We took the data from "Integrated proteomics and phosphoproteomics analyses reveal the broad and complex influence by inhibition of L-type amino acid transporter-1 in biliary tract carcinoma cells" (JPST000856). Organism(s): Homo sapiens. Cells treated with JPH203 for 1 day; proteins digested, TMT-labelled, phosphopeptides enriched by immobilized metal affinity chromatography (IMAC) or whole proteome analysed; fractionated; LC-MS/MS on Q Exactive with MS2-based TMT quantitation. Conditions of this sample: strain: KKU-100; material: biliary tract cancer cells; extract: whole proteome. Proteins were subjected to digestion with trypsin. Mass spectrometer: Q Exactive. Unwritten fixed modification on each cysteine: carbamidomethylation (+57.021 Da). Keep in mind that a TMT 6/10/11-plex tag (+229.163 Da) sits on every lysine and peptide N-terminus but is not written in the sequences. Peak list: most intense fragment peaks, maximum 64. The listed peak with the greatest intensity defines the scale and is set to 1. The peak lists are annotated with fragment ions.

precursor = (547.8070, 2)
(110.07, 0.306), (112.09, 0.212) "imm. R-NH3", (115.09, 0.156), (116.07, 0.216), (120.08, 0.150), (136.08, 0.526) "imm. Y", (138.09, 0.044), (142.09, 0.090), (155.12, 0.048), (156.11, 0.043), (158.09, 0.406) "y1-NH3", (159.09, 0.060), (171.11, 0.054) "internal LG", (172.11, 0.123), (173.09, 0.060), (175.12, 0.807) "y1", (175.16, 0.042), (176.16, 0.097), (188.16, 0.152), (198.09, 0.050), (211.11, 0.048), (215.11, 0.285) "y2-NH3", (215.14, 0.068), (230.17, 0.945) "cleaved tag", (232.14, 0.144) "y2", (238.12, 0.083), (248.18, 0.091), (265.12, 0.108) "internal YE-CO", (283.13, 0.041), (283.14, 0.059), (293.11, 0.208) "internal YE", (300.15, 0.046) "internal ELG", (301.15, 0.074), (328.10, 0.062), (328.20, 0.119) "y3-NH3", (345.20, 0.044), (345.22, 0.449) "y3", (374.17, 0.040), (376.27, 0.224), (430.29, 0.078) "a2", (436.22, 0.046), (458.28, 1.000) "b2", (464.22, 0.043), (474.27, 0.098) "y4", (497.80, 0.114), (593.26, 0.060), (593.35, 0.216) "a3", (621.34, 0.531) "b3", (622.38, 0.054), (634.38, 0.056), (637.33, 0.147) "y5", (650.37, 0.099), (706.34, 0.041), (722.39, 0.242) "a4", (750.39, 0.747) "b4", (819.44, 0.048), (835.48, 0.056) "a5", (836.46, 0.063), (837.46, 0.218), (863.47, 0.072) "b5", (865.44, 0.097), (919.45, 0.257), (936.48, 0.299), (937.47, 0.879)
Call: LDYELGR
Chance of being right: 95%
Modifications: only the fixed ones | Formula: C46[13C]4H80N11[15N]O15 | Monoisotopic mass: 1093.5971 Da | Precursor error: +2.2 ppm | Bond coverage: 5 of 6 | Organism: Homo sapiens | Order not fixed by the main ion series: L1-D2